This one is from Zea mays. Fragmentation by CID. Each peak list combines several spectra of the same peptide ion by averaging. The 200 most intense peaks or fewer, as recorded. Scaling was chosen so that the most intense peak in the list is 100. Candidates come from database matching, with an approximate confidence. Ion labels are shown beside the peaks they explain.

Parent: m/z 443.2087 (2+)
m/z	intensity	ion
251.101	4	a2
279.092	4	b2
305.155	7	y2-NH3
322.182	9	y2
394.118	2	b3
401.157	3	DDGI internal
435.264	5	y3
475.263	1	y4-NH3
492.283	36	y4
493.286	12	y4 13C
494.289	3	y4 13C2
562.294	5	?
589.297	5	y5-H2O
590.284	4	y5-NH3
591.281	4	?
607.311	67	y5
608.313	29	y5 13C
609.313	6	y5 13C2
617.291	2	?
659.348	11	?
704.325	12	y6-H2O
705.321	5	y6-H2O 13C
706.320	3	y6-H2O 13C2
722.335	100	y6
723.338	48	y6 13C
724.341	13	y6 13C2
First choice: YDDGIFR
Chance of being right: 0.99
Modified residues: none | Theoretical neutral mass: 884.4028 Da